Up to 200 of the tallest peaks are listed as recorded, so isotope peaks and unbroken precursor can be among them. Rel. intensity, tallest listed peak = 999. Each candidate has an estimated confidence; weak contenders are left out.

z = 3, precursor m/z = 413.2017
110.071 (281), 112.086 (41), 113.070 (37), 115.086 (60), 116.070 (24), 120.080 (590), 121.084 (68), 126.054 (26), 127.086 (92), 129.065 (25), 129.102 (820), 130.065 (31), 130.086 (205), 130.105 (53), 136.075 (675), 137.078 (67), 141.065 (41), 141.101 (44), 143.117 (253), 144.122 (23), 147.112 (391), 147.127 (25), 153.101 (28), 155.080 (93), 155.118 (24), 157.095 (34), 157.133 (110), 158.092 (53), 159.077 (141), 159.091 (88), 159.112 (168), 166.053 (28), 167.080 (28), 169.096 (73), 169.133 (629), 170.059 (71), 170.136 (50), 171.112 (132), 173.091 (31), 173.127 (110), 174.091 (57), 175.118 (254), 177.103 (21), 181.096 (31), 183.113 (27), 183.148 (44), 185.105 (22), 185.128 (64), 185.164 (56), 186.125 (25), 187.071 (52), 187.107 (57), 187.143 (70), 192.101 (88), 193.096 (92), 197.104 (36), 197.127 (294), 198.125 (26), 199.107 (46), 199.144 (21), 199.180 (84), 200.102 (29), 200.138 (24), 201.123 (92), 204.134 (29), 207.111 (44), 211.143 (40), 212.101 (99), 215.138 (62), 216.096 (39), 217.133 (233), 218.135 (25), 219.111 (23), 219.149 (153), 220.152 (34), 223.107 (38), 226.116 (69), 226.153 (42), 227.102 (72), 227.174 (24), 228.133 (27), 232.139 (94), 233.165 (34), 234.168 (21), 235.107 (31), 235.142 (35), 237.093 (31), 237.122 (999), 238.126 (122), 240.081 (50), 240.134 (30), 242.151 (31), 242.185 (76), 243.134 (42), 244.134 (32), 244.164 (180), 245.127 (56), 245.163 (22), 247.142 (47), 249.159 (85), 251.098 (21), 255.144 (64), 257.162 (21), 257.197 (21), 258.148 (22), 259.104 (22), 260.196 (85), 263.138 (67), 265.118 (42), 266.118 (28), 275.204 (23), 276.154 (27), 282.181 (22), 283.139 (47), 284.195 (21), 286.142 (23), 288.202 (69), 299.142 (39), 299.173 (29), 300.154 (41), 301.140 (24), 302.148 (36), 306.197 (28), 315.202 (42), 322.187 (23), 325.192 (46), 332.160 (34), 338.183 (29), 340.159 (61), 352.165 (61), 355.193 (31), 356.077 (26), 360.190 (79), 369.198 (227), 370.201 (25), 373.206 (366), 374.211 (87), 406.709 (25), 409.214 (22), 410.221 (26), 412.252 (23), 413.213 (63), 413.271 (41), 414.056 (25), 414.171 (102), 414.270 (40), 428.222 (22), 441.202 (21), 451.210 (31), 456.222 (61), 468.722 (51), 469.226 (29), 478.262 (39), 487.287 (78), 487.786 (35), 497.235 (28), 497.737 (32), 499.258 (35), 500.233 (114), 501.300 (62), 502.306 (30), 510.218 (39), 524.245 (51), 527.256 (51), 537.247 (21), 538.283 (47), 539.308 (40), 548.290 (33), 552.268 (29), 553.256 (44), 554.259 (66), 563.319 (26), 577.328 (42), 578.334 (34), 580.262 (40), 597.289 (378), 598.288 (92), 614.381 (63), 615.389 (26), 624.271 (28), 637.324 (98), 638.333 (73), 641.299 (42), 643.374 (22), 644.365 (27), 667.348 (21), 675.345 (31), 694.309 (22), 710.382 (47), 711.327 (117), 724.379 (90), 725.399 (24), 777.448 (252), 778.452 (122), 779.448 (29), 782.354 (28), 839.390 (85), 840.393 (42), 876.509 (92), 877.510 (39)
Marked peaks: 175.118 y_1 | 232.139 y_2 | 369.198 y_3 | 185.105 y_3^2+ | 500.233 y_4 | 597.289 y_5 | 711.327 y_6 | 839.390 y_8 | 468.722 y_9^2+ | 497.235 y_10^2+ | 245.127 b_2 | 302.148 b_3 | 456.222 b_5 | 527.256 b_6 | 641.299 b_7 | 158.092 y_1-17 | 352.165 y_3-17 | 580.262 y_5-17 | 694.309 y_6-17 | 624.271 b_7-17 | 217.133 a_2 | 212.101 int. GPG | 226.116 int. PGA | 283.139 int. ANP | 340.159 int. PGAN | 110.071 immonium H | 112.086 immonium R-17 | 120.080 immonium F | 121.084 immonium F isotope | 218.135 a_2 isotope | 370.201 y_3 isotope | 469.226 y_9^2+ isotope | 497.737 y_10^2+ isotope | 598.288 y_5 isotope | 840.393 y_8 isotope
Likeliest peptide: PFGPGANPMHGR [0.99]
Molecular formula: C54H80N18O14S; Theoretical neutral mass: 1236.5822 Da; Error: +0.9 ppm; Matched intensity: 22%; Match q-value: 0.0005; Order not shown by the fragments: P1-F2

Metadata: The sample: organism: human gut metagenome; material: feces (ex vivo cultured gut microbiota). enzyme=trypsin. Note that the data were acquired on Orbitrap Exploris 480 with HCD fragmentation.